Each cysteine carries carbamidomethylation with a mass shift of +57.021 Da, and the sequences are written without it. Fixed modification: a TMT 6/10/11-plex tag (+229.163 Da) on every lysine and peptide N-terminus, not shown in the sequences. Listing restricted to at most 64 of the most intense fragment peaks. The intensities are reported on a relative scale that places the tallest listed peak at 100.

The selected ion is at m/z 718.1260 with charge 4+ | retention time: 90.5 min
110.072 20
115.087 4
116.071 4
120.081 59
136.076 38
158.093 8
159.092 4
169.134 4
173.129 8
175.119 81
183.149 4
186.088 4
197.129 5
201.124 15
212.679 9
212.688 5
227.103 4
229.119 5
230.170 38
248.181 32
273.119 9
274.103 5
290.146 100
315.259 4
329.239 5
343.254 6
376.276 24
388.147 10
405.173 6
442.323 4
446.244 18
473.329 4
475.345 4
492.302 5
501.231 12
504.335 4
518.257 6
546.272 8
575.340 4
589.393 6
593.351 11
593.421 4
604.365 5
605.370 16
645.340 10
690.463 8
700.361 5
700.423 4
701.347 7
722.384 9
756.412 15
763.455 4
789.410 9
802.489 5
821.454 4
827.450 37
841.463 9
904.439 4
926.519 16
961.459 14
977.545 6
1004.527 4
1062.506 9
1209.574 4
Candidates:
1) NSDVPVYVEYGQAQLGVVGYDVLR (prob. 90%)
Formula: C127[13C]4H202N31[15N]O40
Mass error: -3.9 ppm
Explained intensity: 27%
Bonds covered: 8 of 23
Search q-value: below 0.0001
Source protein: ATP phosphoribosyltransferase (hisG, Q31Q54)
Measured neutral mass: 2868.475 Da
Matched peaks: Imm-Y at 136.076, y1-NH3 at 158.093, y1 at 175.119, tag ion at 230.170, b3 at 546.272, b4 at 645.340, y6 at 722.384, y7 at 821.454, b6 at 841.463, y9 at 977.545, b7 at 1004.527

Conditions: Sample from Synechococcus elongatus PCC 7942 = FACHB-805. Conditions of this sample: strain: PCC 7942; method: TMT labelling, nanoLC-MS/MS Q Exactive HF-X, HCD DDA; mixed conditions: uninduced, 2 h induced, 4 h induced degron system (3 replicates each). Proteins were proteolysed with trypsin.